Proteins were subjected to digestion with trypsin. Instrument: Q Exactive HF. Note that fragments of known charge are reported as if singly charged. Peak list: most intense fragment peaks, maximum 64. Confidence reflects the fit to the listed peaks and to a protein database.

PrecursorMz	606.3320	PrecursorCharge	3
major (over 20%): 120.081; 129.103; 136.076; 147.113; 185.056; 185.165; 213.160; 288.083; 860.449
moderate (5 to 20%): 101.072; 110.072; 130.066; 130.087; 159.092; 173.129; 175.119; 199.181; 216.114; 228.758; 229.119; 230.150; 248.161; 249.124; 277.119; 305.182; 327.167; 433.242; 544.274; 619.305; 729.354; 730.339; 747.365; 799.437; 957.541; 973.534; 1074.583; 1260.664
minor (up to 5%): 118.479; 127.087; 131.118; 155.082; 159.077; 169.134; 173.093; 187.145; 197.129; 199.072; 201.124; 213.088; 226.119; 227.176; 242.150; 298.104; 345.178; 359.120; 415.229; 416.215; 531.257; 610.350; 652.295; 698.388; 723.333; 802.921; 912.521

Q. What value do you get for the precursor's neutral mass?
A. That works out to 1815.974 Da: (m/z − 1.00728) × 3.

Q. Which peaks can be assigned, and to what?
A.
147.11	y1+
248.16	y2+
305.18	y3+
433.24	y4+
619.31	y5+
747.37	y6+
860.45	y7+
973.53	y8+
1074.58	y9+
1260.66	y10+
802.92	y13++
213.16	b2+
957.54	b8+
129.10	y1-H2O+
130.09	y1-NH3+
230.15	y2-H2O+
415.23	y4-H2O+
416.22	y4-NH3+
729.35	y6-H2O+
730.34	y6-NH3+
185.17	a2+
159.08	GT internal
199.18	LL-CO internal
201.12	LD-CO internal
227.18	LL internal
229.12	LD internal
242.15	LQ internal
327.17	DTK-H2O internal
345.18	DTK internal
531.26	DTKW internal
101.07	immonium Q
159.09	immonium W

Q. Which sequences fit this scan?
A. VLDTKWTLLQE(cam)QGTK (prob. 0.90)